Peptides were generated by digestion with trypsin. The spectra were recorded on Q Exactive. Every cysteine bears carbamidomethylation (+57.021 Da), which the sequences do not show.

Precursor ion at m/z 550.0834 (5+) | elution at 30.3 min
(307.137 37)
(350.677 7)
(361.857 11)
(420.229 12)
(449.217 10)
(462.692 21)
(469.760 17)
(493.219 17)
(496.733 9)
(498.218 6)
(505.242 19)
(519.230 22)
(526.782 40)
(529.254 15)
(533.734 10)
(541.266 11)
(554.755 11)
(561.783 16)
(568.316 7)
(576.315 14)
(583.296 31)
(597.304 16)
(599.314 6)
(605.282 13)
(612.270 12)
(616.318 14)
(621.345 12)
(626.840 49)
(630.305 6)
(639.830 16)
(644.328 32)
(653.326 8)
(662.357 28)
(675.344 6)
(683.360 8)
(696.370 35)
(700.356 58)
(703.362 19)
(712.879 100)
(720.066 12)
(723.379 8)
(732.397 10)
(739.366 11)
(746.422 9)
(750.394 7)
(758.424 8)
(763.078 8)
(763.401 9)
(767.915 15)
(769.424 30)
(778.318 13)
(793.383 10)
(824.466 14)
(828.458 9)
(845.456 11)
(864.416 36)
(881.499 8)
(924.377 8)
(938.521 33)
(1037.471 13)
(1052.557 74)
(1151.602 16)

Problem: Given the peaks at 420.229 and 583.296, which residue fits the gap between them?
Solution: With a residue mass of 163.063, tyrosine (Y) matches the gap of 163.067.

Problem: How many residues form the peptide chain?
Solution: A total of 26 residues.

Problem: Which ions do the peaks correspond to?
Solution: y13^2 (712.879) | y9 (1052.557) | y11^2 (626.840) | y9^2 (526.782) | y5 (696.370) | y8 (938.521) | y4 (583.296) | y14^2 (769.424) | y12^2 (662.357) | y8^2 (469.760) | y10 (1151.602) | y6 (824.466) | y10^2 (576.315) | b12^2 (605.282) | y3 (420.229) | y20^3 (720.066) | y21^3 (763.078) | y7 (881.499)

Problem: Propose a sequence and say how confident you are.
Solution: TADGDEGGKHQLITATVNGGKLYICK
Reliability: 99%

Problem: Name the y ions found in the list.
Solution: y3, y4, y5, y6, y7, y8, y9, y10, y11, y12, y13, y14, y20 and y21.

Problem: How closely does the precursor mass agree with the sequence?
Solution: The m/z calculates to 550.0824, so the error is +1.8 ppm.

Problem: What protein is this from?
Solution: Oxygen-evolving enhancer protein 2-1, chloroplastic (PSBP1, Q42029), residues 212 to 237; the same sequence is also encoded elsewhere (other genes: 2).